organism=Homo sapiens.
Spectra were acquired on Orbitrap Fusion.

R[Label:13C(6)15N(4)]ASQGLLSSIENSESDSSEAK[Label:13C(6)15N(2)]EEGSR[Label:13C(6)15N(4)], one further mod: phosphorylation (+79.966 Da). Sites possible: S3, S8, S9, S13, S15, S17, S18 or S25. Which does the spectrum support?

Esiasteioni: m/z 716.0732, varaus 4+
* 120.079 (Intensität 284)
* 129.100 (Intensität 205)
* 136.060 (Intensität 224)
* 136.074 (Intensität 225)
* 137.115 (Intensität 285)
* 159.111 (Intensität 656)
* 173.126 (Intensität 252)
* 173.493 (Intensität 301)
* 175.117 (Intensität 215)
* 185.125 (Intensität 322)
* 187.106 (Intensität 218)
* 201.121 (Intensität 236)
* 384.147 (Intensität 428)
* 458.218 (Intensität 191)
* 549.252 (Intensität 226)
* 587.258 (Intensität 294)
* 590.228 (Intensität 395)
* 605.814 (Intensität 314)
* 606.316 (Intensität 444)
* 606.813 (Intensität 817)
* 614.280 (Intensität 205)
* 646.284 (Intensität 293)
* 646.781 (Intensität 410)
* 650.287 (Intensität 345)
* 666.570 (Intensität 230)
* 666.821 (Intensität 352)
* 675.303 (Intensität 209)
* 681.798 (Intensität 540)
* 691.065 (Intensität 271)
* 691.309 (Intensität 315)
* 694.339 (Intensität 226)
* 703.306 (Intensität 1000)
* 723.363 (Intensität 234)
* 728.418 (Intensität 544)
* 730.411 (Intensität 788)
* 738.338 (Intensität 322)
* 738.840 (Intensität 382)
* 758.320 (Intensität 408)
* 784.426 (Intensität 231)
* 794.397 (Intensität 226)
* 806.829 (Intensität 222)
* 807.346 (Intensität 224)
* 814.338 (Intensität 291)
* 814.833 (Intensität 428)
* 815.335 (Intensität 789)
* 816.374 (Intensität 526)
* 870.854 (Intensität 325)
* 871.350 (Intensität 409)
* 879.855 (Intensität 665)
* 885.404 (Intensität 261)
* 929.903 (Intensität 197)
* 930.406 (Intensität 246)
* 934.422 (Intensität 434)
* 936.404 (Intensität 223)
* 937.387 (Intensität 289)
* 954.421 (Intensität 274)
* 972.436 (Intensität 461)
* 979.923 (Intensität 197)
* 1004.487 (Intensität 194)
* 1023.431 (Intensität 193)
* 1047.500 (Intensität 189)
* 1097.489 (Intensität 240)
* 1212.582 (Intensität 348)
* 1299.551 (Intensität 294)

R[Label:13C(6)15N(4)]AS[Phospho]QGLLSSIENSESDSSEAK[Label:13C(6)15N(2)]EEGSR[Label:13C(6)15N(4)], with S3 as the site. A modification at S3 accounts for b5+ at 590.228, b6+ at 703.306 and y19++ at 1023.431, whereas one at S8 does not. The signal assigned to b5+ at 590.228, b6+ at 703.306 and y18++ at 979.923 is compatible with S3 and not with S9. Placement on S3 fits b6+ at 703.306, y15++ at 815.335 and y16++ at 879.855; placement on S13 does not.

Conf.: near certain
Matched peaks: 173.126 is int. LS-CO, 185.125 is y1+, 201.121 is int. LS, 458.218 is y4+, 549.252 is y10++, 587.258 is y5+, 590.228 is b5+, 650.287 is y12++, 675.303 is a6+, 703.306 is b6+, 723.363 is y6+, 758.320 is y14++, 794.397 is y7+, 806.829 is y15-NH3++, 815.335 is y15++, 816.374 is b7+, 870.854 is y16-H2O++, 871.350 is y16-NH3++, 879.855 is y16++, 885.404 is b8-H2O+, 936.404 is y17++, 954.421 is parent+++, 972.436 is b9-H2O+, 979.923 is y18++, 1023.431 is y19++, 1097.489 is y10+, 1299.551 is y12+